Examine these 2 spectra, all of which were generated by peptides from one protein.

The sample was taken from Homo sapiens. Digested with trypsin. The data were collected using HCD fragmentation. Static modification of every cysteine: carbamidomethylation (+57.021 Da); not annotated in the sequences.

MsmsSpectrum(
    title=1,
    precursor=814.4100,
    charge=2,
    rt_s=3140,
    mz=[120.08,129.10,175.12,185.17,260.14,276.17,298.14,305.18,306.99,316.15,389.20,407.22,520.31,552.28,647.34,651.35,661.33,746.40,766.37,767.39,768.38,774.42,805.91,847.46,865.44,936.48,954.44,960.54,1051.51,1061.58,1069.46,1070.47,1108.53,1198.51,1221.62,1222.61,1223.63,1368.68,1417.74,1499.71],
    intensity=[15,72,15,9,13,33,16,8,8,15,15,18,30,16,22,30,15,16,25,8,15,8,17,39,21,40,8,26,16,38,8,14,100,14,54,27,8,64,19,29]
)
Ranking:
#1 KMFLGDAVDVFETR, probability 0.99
Peak annotations:
* 120.08 = F immonium
* 175.12 = y1
* 260.14 = b2
* 276.17 = y2
* 389.20 = b3-H2O
* 552.28 = y4
* 651.35 = y5
* 766.37 = y6
* 805.91 = parent-NH3^2
* 865.44 = y7
* 936.48 = y8
* 1051.51 = y9
* 1108.53 = y10
* 1221.62 = y11
* 1223.63 = b11
* 1368.68 = y12
* 1499.71 = y13

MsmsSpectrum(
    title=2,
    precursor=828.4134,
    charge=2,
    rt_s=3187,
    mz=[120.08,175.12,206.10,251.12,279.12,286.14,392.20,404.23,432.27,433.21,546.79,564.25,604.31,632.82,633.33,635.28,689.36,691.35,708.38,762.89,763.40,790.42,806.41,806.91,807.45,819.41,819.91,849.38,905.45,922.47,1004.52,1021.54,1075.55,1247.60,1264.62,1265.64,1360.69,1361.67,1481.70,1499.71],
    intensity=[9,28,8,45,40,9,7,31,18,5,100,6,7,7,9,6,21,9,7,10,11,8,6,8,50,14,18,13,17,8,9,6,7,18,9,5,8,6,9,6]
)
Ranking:
#1 MFLGDAVDVFETRR, probability 0.99
Peak annotations:
* 120.08 = F immonium
* 175.12 = y1
* 251.12 = a2
* 279.12 = b2
* 286.14 = int LGD
* 392.20 = b3
* 432.27 = y3
* 433.21 = int FLGD
* 546.79 = y9^2
* 564.25 = b5
* 604.31 = y10^2
* 632.82 = y11^2
* 635.28 = b6
* 689.36 = y12^2
* 691.35 = y5-NH3
* 708.38 = y5
* 762.89 = y13^2
* 763.40 = y13^2 13C
* 790.42 = y6-NH3
* 807.45 = y6
* 819.41 = parent-H2O^2
* 819.91 = parent-NH3^2
* 849.38 = b8
* 905.45 = y7-NH3
* 922.47 = y7
* 1004.52 = y8-NH3
* 1021.54 = y8
* 1075.55 = y9-NH3
* 1247.60 = y11-NH3
* 1264.62 = y11
* 1360.69 = y12-NH3
* 1481.70 = b13

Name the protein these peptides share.
Nucleoporin p58/p45 (NUP58, Q9BVL2).

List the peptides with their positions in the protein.
KMFLGDAVDVFETR (422-435), MFLGDAVDVFETRR (423-436).

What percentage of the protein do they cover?
Residue count: 15 covered of 599 total (3%).